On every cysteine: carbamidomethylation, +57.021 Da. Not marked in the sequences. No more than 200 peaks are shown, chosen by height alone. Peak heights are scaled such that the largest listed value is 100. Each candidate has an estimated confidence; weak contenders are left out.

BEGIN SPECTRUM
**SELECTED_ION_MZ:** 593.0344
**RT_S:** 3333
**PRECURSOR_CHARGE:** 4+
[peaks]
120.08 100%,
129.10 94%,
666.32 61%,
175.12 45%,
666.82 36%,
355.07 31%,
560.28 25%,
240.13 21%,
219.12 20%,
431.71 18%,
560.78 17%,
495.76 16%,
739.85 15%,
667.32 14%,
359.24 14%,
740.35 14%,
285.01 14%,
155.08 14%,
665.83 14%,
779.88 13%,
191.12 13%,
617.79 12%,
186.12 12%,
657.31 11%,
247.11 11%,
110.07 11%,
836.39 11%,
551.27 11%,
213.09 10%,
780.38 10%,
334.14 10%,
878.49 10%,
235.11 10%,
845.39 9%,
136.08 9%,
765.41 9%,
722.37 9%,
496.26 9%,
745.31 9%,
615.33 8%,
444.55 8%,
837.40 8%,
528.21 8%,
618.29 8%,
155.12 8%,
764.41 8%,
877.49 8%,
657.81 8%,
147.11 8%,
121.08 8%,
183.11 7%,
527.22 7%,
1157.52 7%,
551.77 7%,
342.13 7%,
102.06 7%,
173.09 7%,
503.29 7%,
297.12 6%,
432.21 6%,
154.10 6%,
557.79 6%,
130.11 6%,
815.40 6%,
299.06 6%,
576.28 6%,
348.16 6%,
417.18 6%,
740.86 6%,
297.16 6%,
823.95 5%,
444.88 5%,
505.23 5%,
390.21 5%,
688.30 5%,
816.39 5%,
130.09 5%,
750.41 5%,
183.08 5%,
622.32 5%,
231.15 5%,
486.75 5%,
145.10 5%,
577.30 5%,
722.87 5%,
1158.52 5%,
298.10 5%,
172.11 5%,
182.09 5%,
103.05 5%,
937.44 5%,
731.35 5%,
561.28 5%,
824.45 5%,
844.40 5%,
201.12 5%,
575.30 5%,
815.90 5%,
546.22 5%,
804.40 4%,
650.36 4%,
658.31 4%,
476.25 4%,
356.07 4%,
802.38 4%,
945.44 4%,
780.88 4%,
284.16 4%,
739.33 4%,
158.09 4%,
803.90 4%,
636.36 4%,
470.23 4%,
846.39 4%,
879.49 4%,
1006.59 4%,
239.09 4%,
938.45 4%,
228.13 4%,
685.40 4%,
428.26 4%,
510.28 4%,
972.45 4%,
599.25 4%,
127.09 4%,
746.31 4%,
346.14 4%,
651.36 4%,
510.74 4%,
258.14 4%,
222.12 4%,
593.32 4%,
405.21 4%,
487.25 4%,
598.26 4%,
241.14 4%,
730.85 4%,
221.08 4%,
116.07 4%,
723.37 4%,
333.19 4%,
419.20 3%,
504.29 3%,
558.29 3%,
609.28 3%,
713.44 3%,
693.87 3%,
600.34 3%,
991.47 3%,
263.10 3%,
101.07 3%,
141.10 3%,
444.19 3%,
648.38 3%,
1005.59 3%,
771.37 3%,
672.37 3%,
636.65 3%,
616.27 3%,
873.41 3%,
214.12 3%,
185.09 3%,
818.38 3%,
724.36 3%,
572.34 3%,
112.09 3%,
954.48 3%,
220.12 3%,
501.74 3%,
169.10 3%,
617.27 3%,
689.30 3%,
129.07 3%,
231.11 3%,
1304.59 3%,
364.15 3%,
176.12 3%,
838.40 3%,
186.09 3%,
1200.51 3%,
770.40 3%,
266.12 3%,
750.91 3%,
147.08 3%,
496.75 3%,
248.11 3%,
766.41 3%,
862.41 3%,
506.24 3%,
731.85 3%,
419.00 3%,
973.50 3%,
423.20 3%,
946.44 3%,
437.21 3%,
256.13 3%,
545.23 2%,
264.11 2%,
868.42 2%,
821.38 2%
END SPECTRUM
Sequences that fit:
1. QADFTAEKFPDEKPGDRFDR 0.99
Calculated mass: 2368.1084 Da | Explained intensity: 50% | Backbone bonds with an ion: 12 of 19 | Protein: Intracellular hyaluronan-binding protein 4 (HABP4, Q5JVS0) | Protein's organism: Homo sapiens
Assigned peaks:
101.07 → a1
102.06 → Imm-E
112.09 → Imm-R-NH3
120.08 → Imm-F
121.08 → Imm-F+i
127.09 → int PG-CO
145.10 → int TA-CO
155.08 → int PG
158.09 → y1-NH3
172.11 → a2
173.09 → int TA
175.12 → y1
176.12 → y1+i
182.09 → b2-H2O
183.08 → b2-NH3
185.09 → int PD-CO
213.09 → int PD
235.11 → int DF-CO
240.13 → int EK-H2O
241.14 → int EK-H2O+i
258.14 → int EK
263.10 → int DF
297.12 → b3-H2O
297.16 → y4^2
298.10 → b3-NH3
334.14 → int ADF
342.13 → int PDE
346.14 → int DFT-H2O
364.15 → int DFT
405.21 → int EKF
423.20 → y7-NH3^2
431.71 → y7^2
437.21 → y3
444.19 → b4-H2O
444.55 → y11^3
444.88 → y11^3+i
470.23 → int PDEK
476.25 → int AEKF
486.75 → y8-H2O^2
487.25 → y8-NH3^2
495.76 → y8^2
496.26 → y8^2+i
510.74 → b9-H2O^2
545.23 → b5-H2O
546.22 → b5-NH3
551.27 → y9-H2O^2
551.77 → y9-H2O^2+i
560.28 → y9^2
560.78 → y9^2+i
561.28 → y9^2+2i
575.30 → y4-H2O
609.28 → y10-NH3^2
616.27 → b6-H2O
617.79 → y10^2
618.29 → y10^2+i
636.65 → y16^3
657.31 → y11-H2O^2
657.81 → y11-H2O^2+i
658.31 → y11-H2O^2+2i
666.32 → y11^2
666.82 → y11^2+i
667.32 → y11^2+2i
688.30 → int PGDRFD
689.30 → int PGDRFD+i
730.85 → y12-H2O^2
731.35 → y12-NH3^2
731.85 → y12-NH3^2+i
739.85 → y12^2
740.35 → y12^2+i
740.86 → y12^2+2i
745.31 → b7-H2O
746.31 → b7-H2O+i
803.90 → y13^2
804.40 → y13^2+i
844.40 → y7-H2O
845.39 → y7-NH3
846.39 → y7-NH3+i
862.41 → y7
868.42 → y14^2
873.41 → b8-H2O

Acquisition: Species: Homo sapiens. Sample conditions: material: primary fibroblasts; treatment: untreated control; extract: nuclear protein fraction; method: LC-MS/MS Q Exactive, data-dependent, label-free. The digestion used trypsin. Fragmented by HCD.